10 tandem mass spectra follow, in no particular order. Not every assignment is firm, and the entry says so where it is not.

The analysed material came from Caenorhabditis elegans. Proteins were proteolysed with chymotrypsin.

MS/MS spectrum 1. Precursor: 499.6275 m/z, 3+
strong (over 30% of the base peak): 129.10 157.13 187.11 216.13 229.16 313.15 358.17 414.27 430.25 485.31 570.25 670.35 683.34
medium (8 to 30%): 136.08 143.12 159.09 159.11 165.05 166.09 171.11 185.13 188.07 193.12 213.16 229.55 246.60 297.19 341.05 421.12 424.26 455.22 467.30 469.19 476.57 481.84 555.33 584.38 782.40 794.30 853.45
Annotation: 358.17: b4; 455.22: b5 +P; 570.25: b6 +D; 683.34: b7 +I; 782.40: b8 +V; 853.45: b9 +A; 213.16: y2-18; 414.27: int. VSKV
First choice: KGGDPDIVAVSKVVL
Chance of being right: 0.90
Molecular formula: C67H117N17O21

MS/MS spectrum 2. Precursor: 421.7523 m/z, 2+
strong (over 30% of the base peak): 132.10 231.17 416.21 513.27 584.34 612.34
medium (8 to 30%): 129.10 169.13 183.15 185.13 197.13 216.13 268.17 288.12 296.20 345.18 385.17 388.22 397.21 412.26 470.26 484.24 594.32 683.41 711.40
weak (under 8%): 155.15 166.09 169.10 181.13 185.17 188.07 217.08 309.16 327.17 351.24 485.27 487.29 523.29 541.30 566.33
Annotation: 132.10: y1 +L; 231.17: y2 +V; 216.13: b2 +KS; 345.18: b3 +E; 416.21: b4 +A; 513.27: b5 +P; 612.34: b6 +V; 711.40: b7 +V; 327.17: b3-18; 594.32: b6-18; 388.22: a4; 485.27: a5; 584.34: a6; 683.41: a7; 169.10: int. AP; 169.13: int. PV-28; 197.13: int. PV; 217.08: int. SE; 268.17: int. APV; 288.12: int. SEA; 296.20: int. PVV; 385.17: int. SEAP; 397.21: int. EAPV
First choice: KSEAPVVL
Chance of being right: 0.95
Molecular formula: C38H67N9O12

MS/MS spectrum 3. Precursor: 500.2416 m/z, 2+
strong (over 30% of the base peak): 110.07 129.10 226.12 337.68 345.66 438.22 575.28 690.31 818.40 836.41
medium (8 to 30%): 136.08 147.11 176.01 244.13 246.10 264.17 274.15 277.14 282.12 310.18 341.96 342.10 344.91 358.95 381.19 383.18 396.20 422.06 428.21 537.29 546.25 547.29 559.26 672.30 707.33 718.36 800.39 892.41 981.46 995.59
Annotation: 310.18: y2 +KY; 718.36: y5 +RHD; 428.21: y6^2 +H; 282.12: b3 +GSH; 438.22: b4 +R; 575.28: b5 +H; 690.31: b6 +D; 345.66: b6^2; 818.40: b7 +K; 672.30: b6-18; 800.39: b7-18; 547.29: a5; 244.13: int. DK; 537.29: int. RHDK; 546.25: int. HRHD; 110.07: imm(H); 136.08: imm(Y)
First choice: GSHRHDKY
Chance of being right: 0.95
Molecular formula: C42H62N16O13

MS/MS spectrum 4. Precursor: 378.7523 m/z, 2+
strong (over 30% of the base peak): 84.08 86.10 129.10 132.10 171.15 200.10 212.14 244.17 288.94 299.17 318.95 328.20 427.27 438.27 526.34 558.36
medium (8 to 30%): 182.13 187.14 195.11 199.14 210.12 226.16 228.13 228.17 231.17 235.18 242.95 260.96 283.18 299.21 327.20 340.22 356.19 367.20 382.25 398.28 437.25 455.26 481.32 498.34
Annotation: 132.10: y1 +L; 231.17: y2 +V; 558.36: y5 +KAQ; 199.14: b2 +VV; 398.28: b4 +KA; 526.34: b5 +Q; 171.15: a2; 498.34: a5; 299.17: int. AQV; 299.21: int. VKA; 328.20: int. KAQ; 427.27: int. VKAQ; 84.08: imm(K-17); 86.10: imm(L/I)
First choice: VVKAQVL
Chance of being right: 0.55

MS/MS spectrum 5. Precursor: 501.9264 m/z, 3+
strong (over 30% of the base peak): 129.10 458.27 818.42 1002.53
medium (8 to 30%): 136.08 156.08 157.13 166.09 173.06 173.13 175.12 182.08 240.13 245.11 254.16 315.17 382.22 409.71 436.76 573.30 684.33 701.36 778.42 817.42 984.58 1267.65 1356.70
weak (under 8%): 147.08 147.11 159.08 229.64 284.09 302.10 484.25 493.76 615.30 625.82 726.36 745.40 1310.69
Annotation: 166.09: y1 +F; 778.42: y6; 254.16: b2 +RP; 382.22: b3 +Q; 726.36: b6 +QSE; 1267.65: b10
First choice: RPQQSEQERKAF
Chance of being right: 0.90
Molecular formula: C63H102N22O21

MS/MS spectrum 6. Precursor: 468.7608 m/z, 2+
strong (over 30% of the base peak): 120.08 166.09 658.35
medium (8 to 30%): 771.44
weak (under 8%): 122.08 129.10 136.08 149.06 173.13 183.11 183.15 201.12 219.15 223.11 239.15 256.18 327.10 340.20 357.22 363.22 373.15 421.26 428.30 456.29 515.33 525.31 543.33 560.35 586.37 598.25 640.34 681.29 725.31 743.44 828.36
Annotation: 166.09: y1 +F; 256.18: b2 +VR; 357.22: b3 +T; 456.29: b4 +V; 543.33: b5 +S; 658.35: b6 +D; 771.44: b7 +L; 239.15: b2-17; 340.20: b3-17; 525.31: b5-18; 640.34: b6-18; 428.30: a4; 515.33: a5; 743.44: a7; 173.13: int. TV-28; 183.11: int. TV-18; 201.12: int. TV; 120.08: imm(F)
First choice: VRTVSDLF
Chance of being right: 0.95
Molecular formula: C42H69N11O13

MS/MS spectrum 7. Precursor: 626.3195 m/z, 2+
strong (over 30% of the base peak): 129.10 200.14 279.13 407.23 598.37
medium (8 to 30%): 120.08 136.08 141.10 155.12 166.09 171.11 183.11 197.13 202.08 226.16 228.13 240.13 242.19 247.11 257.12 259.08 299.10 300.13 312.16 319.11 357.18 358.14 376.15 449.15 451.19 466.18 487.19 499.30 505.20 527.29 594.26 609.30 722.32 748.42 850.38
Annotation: 279.13: y2 +PY; 407.23: y3 +K; 748.42: y6 +VEI; 228.13: b2 +NI; 357.18: b3 +E; 487.19: b4-17; 200.14: a2; 358.14: int. EM(ox)V-18; 376.15: int. EM(ox)V; 505.20: int. EM(ox)VE; 136.08: imm(Y)
First choice: NIEM(ox)VEIKPY
Chance of being right: 0.80

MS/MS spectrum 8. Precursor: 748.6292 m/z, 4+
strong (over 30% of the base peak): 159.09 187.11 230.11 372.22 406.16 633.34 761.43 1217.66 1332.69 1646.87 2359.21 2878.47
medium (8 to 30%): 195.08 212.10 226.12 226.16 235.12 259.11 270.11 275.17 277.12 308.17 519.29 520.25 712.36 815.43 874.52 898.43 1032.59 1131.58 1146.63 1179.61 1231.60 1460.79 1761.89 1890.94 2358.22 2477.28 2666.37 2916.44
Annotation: -
First choice: none found

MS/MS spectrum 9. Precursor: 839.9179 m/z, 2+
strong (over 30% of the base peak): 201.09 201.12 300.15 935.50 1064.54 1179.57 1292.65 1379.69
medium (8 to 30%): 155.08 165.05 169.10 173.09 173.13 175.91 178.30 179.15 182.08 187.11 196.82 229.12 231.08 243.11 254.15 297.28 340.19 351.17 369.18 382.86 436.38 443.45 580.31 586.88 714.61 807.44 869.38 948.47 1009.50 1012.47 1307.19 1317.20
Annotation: 182.08: y1 +Y; 580.31: y4 +REL; 807.44: y6 +NL; 935.50: y7 +Q; 1064.54: y8 +E; 1179.57: y9 +D; 1292.65: y10 +I; 1379.69: y11 +S; 201.09: b2 +EA; 300.15: b3 +V; 369.18: b4-18; 173.09: a2; 169.10: int. VS-18; 173.13: int. SI-28; 187.11: int. VS; 201.12: int. SI; 229.12: int. ID; 243.11: int. QN
First choice: EAVSIDEQNLRELY
Chance of being right: 0.99
Molecular formula: C72H115N19O27

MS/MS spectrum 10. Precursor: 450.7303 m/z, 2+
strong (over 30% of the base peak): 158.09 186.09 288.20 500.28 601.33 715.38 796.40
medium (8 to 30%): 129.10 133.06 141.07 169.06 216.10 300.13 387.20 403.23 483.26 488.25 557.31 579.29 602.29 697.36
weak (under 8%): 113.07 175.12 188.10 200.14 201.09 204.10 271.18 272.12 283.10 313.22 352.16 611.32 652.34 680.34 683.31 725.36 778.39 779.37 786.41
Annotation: 288.20: y2 +RL; 403.23: y3 +D; 500.28: y4 +P; 601.33: y5 +T; 715.38: y6 +N; 786.41: y7 +A; 186.09: b2 +NA; 300.13: b3 +N; 271.18: y2-17; 483.26: y4-17; 697.36: y6-18; 169.06: b2-17; 283.10: b3-17; 158.09: a2; 188.10: int. NT-28; 216.10: int. NT
First choice: NANTPDRL
Chance of being right: 0.90
Molecular formula: C36H61N13O14